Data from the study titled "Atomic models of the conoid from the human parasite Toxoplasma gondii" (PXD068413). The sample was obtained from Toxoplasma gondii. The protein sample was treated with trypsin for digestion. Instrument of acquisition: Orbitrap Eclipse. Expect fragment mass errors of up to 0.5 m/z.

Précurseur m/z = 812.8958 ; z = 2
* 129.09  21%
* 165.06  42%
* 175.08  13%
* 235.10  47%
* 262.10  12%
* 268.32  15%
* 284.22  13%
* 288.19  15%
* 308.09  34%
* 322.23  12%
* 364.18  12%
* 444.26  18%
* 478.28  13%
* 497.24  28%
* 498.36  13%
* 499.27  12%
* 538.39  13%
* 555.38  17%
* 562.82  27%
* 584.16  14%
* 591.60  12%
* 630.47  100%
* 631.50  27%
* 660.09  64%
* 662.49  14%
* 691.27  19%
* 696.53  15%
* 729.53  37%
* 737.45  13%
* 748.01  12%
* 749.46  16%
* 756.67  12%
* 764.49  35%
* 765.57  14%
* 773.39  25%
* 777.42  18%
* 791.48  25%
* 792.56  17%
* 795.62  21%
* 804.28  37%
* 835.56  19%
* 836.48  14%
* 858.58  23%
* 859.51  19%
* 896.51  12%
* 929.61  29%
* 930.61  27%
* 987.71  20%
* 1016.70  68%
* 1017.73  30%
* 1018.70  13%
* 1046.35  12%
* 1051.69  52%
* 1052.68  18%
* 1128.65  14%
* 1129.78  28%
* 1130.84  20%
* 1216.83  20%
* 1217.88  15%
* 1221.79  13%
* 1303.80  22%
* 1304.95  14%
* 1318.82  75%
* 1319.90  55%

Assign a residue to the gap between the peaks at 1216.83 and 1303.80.
Here the gap is 86.97, a match for serine (S) with its residue mass of 87.03.

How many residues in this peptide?
Residue count: 16.

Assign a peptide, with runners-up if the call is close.
1. M[Oxidation]SSSSLSAEVPSLSAR [0.99]

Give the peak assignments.
175.08	y1
235.10	b2
322.23	b3
478.28	b5-18
630.47	y6
631.50	y6 iso1
729.53	y7
749.46	b8-18
804.28	precursor-18^2
858.58	y8
896.51	b9
929.61	y9
1016.70	y10
1017.73	y10 iso1
1129.78	y11
1130.84	y11 iso1
1216.83	y12
1217.88	y12 iso1
1303.80	y13
1304.95	y13 iso1